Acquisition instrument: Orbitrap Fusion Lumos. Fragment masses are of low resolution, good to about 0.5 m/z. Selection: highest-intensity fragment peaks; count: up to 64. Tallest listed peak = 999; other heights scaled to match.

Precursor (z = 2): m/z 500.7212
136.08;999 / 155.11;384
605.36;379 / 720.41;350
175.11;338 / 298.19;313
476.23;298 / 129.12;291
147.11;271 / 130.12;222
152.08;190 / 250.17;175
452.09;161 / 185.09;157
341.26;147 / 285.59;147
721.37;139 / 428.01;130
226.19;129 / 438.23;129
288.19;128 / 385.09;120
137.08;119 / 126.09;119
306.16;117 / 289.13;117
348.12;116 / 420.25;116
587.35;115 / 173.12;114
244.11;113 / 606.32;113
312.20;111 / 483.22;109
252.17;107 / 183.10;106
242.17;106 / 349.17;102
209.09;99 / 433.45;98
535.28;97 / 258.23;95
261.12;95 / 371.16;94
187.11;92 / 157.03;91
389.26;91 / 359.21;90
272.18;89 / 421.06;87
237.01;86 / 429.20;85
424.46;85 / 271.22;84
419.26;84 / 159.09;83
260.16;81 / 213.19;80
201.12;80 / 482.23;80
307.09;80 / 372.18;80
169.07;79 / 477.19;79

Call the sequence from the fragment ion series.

The uncharged mass of the precursor at m/z 500.7212 (2+) is 999.428 Da.

y series, C-terminal end first, starting from the mass of water plus a proton (19.018):
y1 175.11: +156.09 = R
y2 288.19: +113.08 = L/I
y3 389.26: +101.07 = T
y4 476.23: +86.97 = S
y5 605.36: +129.13 = E
y6 720.41: +115.05 = D
Delta (MH+ - last y): 280.03 = a stretch of undetermined residues

That gives <280.03>DESTLR; these steps do not settle the rest. L stands for leucine or isoleucine, which have the same mass.

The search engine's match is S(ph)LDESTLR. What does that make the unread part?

280.03: S(ph)L, 280.082 by calculation
Peptide mass: 999.427 Da (calculated).

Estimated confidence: secure
Labelled peaks: y1 +R (175.11); y2 +L (288.19); y3 +T (389.26); y4 +S (476.23); y5 +E (605.36); y6 +D (720.41); y2-NH3 (271.22); y5-H2O (587.35); b2-H3PO4 (183.10); b3-H3PO4 (298.19); y4 iso1 (477.19); y5 iso1 (606.32); y6 iso1 (721.37)